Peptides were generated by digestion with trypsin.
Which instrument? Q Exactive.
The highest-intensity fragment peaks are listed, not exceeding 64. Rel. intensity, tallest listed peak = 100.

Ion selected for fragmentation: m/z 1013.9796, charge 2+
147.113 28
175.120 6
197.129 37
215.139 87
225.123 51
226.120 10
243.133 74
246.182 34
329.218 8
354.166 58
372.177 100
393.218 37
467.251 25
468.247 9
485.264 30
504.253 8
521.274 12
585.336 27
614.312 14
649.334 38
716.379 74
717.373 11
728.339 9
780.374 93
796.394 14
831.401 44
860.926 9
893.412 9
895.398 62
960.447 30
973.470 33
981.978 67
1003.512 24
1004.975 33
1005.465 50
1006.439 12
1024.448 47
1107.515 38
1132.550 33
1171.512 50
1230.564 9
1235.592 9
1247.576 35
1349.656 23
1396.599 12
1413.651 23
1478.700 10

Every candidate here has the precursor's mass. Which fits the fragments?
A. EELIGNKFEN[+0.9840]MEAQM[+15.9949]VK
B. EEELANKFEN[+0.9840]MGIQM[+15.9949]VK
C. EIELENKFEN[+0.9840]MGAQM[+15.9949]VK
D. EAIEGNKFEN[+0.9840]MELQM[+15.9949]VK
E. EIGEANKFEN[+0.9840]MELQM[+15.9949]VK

Candidate C: EIELENKFEN[+0.9840]MGAQM[+15.9949]VK. The counts of b and y ions that match are 6 for A, 5 for B, 18 for C, 5 for D and 6 for E.

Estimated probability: 99%
What each peak is: y1 (147.113) | y2 (246.182) | y3 (393.218) | y4 (521.274) | y6 (649.334) | y7 (780.374) | y8 (895.398) | y9 (1024.448) | y10 (1171.512) | y12 (1413.651) | b2 (243.133) | b3 (372.177) | b4 (485.264) | b5 (614.312) | b6 (728.339) | b8 (1003.512) | b9 (1132.550) | b10 (1247.576) | y3-64 (329.218) | y4-17 (504.253) | y6-64 (585.336) | y7-64 (716.379) | y8-64 (831.401) | y9-64 (960.447) | y9-18 (1006.439) | y10-64 (1107.515) | y12-64 (1349.656) | y13-64 (1478.700) | b2-18 (225.123) | b3-18 (354.166) | b4-18 (467.251) | b10-17 (1230.564) | a2 (215.139) | p-64^2 (981.978) | p-18^2 (1004.975) | p-17^2 (1005.465)